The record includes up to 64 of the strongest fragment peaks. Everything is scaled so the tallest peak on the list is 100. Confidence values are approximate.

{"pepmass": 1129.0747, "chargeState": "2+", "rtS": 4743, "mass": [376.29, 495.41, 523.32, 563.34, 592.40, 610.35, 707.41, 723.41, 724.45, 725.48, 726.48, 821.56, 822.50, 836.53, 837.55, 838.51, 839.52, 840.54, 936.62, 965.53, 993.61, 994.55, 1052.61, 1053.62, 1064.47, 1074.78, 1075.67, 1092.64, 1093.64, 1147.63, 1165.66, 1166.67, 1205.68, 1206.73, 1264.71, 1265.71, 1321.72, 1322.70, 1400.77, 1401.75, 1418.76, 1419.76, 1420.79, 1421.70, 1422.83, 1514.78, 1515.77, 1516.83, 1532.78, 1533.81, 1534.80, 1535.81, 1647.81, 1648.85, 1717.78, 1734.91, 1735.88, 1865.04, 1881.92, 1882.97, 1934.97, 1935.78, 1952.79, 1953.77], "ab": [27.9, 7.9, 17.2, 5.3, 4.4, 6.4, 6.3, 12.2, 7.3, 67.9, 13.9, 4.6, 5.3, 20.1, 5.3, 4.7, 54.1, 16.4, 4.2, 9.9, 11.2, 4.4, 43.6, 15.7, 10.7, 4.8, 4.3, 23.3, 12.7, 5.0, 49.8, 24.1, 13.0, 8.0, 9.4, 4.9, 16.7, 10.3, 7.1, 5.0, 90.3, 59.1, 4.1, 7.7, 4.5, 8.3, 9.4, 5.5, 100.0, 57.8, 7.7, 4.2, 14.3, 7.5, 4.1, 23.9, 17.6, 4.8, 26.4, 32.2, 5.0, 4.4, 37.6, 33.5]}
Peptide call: [iTRAQ8plex]-AFSDNPGVLSELC[Carbamidomethyl]STLSR
Chance of being right: 0.99
Mods: an iTRAQ 8-plex tag on the N-terminus and carbamidomethylation on C13
Theoretical neutral mass: 2256.1363 Da
Protein: Armadillo repeat-containing protein 6 (Armc6, A0A9K3Y7P0)
Protein positions: 260-277
Precursor neutral mass: 2256.135 Da
Residues whose order the peaks leave open: S14-R18
Assigned peaks: 376.29 is b1, 495.41 is a2, 523.32 is b2, 563.34 is y5, 592.40 is b3-H2O, 610.35 is b3, 707.41 is b4-H2O, 723.41 is y6, 724.45 is y6 isotope, 725.48 is b4, 726.48 is b4 isotope, 821.56 is b5-H2O, 822.50 is b5-NH3, 836.53 is y7, 837.55 is y7 isotope, 839.52 is b5, 840.54 is b5 isotope, 936.62 is b6, 965.53 is y8, 993.61 is b7, 994.55 is b7 isotope, 1052.61 is y9, 1053.62 is y9 isotope, 1064.47 is a8, 1092.64 is b8, 1093.64 is b8 isotope, 1147.63 is y10-H2O, 1165.66 is y10, 1166.67 is y10 isotope, 1205.68 is b9, 1206.73 is b9 isotope, 1264.71 is y11, 1265.71 is y11 isotope, 1321.72 is y12, 1322.70 is y12 isotope, 1400.77 is y13-H2O, 1418.76 is y13, 1419.76 is y13 isotope, 1421.70 is b11, 1422.83 is b11 isotope, 1514.78 is y14-H2O, 1515.77 is y14-NH3, 1532.78 is y14, 1533.81 is y14 isotope, 1647.81 is y15, 1648.85 is y15 isotope, 1717.78 is y16-NH3, 1734.91 is y16, 1735.88 is y16 isotope, 1881.92 is y17

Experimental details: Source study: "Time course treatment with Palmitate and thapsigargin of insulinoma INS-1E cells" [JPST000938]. The sample derives from Rattus rattus. The sample: material: INS-1E insulinoma cells; strain: INS-1E. The protein sample was treated with trypsin for digestion. Spectra were acquired by CID fragmentation; the instrument was LTQ Orbitrap Velos. Fragments were measured at unit resolution, so match them within 0.5 m/z.